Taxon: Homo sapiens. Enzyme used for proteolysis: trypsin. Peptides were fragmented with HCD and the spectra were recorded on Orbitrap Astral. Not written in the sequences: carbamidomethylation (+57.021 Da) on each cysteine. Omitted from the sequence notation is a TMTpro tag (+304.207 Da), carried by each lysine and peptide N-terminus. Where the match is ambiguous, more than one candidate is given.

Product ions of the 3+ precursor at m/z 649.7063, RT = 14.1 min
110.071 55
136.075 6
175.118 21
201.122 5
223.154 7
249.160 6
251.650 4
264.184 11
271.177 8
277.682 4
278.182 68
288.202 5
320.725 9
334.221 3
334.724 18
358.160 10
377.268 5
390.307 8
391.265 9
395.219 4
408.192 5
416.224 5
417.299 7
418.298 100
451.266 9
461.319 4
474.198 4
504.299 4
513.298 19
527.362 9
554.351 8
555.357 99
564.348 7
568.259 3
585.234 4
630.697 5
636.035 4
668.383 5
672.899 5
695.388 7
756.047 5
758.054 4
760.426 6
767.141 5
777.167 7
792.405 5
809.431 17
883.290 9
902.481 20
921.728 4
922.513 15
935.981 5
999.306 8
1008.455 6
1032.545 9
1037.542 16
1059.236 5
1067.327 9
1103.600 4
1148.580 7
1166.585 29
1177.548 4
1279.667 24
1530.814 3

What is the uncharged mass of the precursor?
1946.097 Da, from (m/z − 1.00728) × 3.

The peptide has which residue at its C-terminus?
That is arginine (R).

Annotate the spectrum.
110.071: imm(H)
136.075: imm(Y)
175.118: y1
271.177: y2-NH3
278.182: b2^2+
288.202: y2
334.724: b3^2+
358.160: int(LED)
391.265: b4^2+
408.192: int(MLY)
418.298: b1
451.266: y3
474.198: int(DLNM)
504.299: b6-H2O^2+
513.298: b6^2+
527.362: a2
555.357: b2
564.348: y4
695.388: y5
792.405: y6-NH3
809.431: y6
922.513: y7
1037.542: y8
1148.580: y9-H2O
1166.585: y9
1279.667: y10

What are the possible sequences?
LHILEDLNMLYIR
Probability correct: 0.99

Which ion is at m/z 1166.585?
m/z 1166.585 is identified as y9, representing the last 9 residues (EDLNMLYIR), charge 1+.

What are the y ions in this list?
y1, y2, y3, y4, y5, y6, y7, y8, y9 and y10.